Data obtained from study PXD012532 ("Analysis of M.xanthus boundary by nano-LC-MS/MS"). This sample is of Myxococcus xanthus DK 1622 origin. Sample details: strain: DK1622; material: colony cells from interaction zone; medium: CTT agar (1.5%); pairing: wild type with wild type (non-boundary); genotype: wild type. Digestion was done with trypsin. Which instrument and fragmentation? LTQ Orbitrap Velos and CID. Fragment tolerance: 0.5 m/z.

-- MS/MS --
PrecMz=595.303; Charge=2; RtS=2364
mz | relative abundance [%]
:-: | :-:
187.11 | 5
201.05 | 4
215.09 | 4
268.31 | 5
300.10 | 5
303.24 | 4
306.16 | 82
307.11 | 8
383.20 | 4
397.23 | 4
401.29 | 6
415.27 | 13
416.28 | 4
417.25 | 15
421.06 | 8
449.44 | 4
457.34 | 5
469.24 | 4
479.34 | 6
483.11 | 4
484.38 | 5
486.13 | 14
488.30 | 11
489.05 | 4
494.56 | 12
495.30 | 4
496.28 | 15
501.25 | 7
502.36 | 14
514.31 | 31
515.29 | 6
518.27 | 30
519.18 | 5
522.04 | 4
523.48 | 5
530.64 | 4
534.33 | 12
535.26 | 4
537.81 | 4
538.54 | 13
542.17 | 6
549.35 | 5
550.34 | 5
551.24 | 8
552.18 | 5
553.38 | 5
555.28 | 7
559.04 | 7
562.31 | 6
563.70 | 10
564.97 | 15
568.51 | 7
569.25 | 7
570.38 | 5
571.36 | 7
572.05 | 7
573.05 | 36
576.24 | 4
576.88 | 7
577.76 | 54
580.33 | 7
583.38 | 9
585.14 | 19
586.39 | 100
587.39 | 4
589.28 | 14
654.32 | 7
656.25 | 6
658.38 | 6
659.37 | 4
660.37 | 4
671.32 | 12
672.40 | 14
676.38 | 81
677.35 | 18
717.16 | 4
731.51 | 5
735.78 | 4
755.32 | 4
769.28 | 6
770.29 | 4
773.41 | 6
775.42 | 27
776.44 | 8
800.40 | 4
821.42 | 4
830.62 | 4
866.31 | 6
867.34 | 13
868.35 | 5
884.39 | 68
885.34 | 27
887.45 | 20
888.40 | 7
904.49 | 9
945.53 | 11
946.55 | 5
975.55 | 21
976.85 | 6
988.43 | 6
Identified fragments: 303.24 (y2 +QR) | 417.25 (y3 +N) | 518.27 (y4 +T) | 589.28 (y5 +A) | 676.38 (y6 +S) | 775.42 (y7 +V) | 904.49 (y8 +E) | 975.55 (y9 +A) | 488.30 (y9²⁺) | 215.09 (b2 +LT) | 415.27 (b4 +AE) | 514.31 (b5 +V) | 672.40 (b7 +SA) | 773.41 (b8 +T) | 887.45 (b9 +N) | 501.25 (y4-NH3) | 571.36 (y5-H2O) | 658.38 (y6-H2O) | 397.23 (b4-H2O) | 496.28 (b5-H2O) | 583.38 (b6-H2O) | 654.32 (b7-H2O) | 755.32 (b8-H2O) | 187.11 (a2) | 586.39 (p-H2O²⁺) | 416.28 (b4+i) | 515.29 (b5+i) | 519.18 (y4+i) | 677.35 (y6+i) | 776.44 (y7+i) | 888.40 (b9+i)
Sequence: LTAEVSATNQR, fairly high, 90%
Modifications: none; Chemical formula: C48H84N16O19; Monoisotopic mass: 1188.6099 Da; Bonds covered: 8 of 10; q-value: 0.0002; Source protein: MaoC domain protein (MXAN_3019, Q1D7Z5); Location: 106-116; Precursor neutral mass: 1188.591 Da